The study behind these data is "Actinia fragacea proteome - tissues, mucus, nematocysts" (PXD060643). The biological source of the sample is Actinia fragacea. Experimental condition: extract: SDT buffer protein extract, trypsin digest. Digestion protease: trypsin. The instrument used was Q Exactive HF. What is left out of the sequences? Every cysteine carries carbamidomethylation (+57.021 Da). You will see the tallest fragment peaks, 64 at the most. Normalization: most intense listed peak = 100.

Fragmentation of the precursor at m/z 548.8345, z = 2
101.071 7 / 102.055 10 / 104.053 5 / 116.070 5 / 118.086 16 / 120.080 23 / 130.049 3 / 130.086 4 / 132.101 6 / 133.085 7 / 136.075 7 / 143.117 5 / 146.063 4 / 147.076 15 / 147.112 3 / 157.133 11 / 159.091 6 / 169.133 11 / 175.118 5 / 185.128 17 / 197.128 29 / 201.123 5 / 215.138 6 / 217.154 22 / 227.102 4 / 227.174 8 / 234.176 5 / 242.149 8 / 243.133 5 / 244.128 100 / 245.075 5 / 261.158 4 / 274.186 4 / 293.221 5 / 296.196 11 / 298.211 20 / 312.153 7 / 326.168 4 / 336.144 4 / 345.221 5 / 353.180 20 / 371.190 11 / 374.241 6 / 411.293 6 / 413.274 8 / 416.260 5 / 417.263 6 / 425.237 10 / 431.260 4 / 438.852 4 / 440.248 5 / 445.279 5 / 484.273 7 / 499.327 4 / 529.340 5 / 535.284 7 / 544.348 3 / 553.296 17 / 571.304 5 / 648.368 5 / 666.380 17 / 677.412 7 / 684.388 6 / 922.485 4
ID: ELQLSIPVVV
Reliability: high, 99%
Modified residues: none
Chemical formula: C51H89N11O15
Bonds covered: 7 of 9
Source protein: Succinate--CoA ligase [ADP-forming] subunit beta, mitochondrial (LOC116286396, A0A6P8GWZ0)
Position in protein: 389-398
Peptide ends: one end was not made by the enzyme
Order taken from the database: E1-L2, P7-V8
Fragment assignments: y1 (118.086), y2 (217.154), y4 (413.274), b2 (243.133), b3 (371.190), b4 (484.273), b5 (571.304), b6 (684.388), y3-18 (298.211), b3-18 (353.180), b5-18 (553.296), b6-18 (666.380), a1 (102.055), a2 (215.138), int. PVV (296.196), imm Q (101.071)